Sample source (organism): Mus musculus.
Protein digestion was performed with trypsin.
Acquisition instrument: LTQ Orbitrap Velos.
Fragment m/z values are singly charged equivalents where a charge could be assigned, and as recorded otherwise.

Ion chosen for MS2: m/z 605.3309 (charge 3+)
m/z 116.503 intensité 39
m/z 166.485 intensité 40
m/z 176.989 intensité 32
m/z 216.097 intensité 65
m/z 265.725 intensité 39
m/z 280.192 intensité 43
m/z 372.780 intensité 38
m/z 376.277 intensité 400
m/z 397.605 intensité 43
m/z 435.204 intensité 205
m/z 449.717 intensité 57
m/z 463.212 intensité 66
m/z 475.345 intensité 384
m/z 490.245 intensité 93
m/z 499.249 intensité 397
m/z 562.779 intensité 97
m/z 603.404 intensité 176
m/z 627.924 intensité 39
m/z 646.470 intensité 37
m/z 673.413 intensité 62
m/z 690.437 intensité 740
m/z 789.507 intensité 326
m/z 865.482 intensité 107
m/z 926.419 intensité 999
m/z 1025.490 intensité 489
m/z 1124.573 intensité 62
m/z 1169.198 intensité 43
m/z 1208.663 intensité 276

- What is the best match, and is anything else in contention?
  {"[+229.1629]-AHSDGGDGVVSQVK[+229.1629]": "confident"}

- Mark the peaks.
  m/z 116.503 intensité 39 ?
m/z 166.485 intensité 40 ?
m/z 176.989 intensité 32 ?
m/z 216.097 intensité 65 int(SQ)
m/z 265.725 intensité 39 ?
m/z 280.192 intensité 43 ?
m/z 372.780 intensité 38 ?
m/z 376.277 intensité 400 y1
m/z 397.605 intensité 43 ?
m/z 435.204 intensité 205 b7^2+
m/z 449.717 intensité 57 ?
m/z 463.212 intensité 66 ?
m/z 475.345 intensité 384 y2
m/z 490.245 intensité 93 ?
m/z 499.249 intensité 397 ?
m/z 562.779 intensité 97 b10^2+
m/z 603.404 intensité 176 y3
m/z 627.924 intensité 39 ?
m/z 646.470 intensité 37 ?
m/z 673.413 intensité 62 y4-NH3
m/z 690.437 intensité 740 y4
m/z 789.507 intensité 326 y5
m/z 865.482 intensité 107 ?
m/z 926.419 intensité 999 b8
m/z 1025.490 intensité 489 b9
m/z 1124.573 intensité 62 ?
m/z 1169.198 intensité 43 ?
m/z 1208.663 intensité 276 ?

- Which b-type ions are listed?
  b7, b8, b9 and b10.

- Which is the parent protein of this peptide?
  Contactin-1 (Cntn1, P12960), residues 980 to 993.